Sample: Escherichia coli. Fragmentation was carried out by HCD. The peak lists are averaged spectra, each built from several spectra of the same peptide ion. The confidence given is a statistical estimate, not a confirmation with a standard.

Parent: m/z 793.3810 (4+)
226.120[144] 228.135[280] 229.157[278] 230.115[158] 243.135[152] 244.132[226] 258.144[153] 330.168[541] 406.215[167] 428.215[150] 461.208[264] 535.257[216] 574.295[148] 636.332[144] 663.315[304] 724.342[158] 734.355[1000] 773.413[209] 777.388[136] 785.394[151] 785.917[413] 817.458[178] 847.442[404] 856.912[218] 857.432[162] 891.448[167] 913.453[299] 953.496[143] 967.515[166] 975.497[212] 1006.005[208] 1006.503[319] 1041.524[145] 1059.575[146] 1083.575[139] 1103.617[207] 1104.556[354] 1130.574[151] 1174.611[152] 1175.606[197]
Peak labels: 243.135 [internal-LE], 258.144 [y2-NH3], 330.168 [b3], 406.215 [y3], 428.215 [internal-IAEN], 461.208 [b4], 535.257 [y4], 574.295 [b5], 663.315 [y5], 734.355 [y6], 847.442 [y7], 975.497 [y8], 1104.556 [y9]
Interpretation: SLEMIAENGPDEFYKGTIAEQIAQEMQK [90%]
PTMs: none
Molecular formula: C137H216N34O48S2
Matched intensity: 43%
Organism: Escherichia coli
Order taken from the database: S1-E3, A6-A19, M26-K28